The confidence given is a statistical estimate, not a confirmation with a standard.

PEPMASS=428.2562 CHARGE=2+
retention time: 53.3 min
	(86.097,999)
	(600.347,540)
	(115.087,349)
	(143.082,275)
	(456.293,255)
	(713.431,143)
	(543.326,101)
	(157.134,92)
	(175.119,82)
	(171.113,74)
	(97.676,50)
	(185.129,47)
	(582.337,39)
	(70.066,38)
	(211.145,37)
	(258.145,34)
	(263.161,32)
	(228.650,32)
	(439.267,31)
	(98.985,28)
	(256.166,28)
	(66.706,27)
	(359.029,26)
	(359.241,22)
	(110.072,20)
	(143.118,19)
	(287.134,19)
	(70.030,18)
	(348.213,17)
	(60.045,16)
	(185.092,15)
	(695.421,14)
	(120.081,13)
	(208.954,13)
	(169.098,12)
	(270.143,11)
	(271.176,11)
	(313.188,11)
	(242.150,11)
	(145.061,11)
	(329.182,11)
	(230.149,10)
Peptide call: AALGSPALR
Match confidence: 0.99
Mods: none
Formula: C37H66N12O11
Calculated mass: 854.4974 Da
Precursor error: +0.5 ppm
Intensity explained: 93%
Cleavages seen: 6 of 8
Protein: Uncharacterized protein (LtaPh_2214500, A0A640KHV4)
Position in protein: 153-161
Protein's organism: Leishmania tarentolae
Neutral mass: 854.498 Da
Peak identities:
ion	m/z
imm S	60.045
imm P	70.066
imm L/I	86.097
a2	115.087
b2	143.082
LG-CO internal	143.118
GS internal	145.061
AL-CO internal	157.134
PA internal	169.098
LG internal	171.113
y1	175.119
SP internal	185.092
AL internal	185.129
y4++	228.650
ALG internal	242.150
b3	256.166
LGS internal	258.145
y5-H2O++	263.161
y2-NH3	271.176
b4	313.188
ALGS internal	329.182
y7-H2O++	348.213
y3	359.241
y4-NH3	439.267
y4	456.293
y5	543.326
y6-H2O	582.337
y6	600.347
y7-H2O	695.421
y7	713.431

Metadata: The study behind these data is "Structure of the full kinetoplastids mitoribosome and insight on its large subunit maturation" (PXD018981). Organisms in this study: Leishmania tarentolae and Trypanosoma cruzi cruzi. Digestion: trypsin. Instrument and fragmentation method: Q Exactive, HCD.